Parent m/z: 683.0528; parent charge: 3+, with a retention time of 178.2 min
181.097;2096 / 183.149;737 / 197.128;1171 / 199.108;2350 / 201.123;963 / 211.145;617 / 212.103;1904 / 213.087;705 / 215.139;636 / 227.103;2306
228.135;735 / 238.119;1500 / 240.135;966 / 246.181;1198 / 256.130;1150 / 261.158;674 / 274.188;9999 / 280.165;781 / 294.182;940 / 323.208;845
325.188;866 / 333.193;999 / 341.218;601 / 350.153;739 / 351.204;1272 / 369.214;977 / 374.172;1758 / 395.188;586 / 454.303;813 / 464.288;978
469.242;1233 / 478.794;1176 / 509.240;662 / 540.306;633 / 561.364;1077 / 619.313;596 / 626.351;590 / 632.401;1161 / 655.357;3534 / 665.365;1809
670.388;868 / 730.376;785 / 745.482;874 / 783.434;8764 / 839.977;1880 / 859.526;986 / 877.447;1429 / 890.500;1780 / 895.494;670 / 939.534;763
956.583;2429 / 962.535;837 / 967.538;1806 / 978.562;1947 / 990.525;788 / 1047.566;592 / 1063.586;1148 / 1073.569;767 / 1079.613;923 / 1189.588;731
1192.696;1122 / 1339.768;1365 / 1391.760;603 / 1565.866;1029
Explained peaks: none made
ID: unknown
Observed mass: 2046.137 Da

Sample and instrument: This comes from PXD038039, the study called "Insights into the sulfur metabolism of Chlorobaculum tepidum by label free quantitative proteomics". The sample was taken from Chlorobaculum tepidum TLS. Sample conditions: material: whole cell lysate; time: 20 hours post incubation. Proteins were subjected to digestion with trypsin. Fragmentation was done with HCD.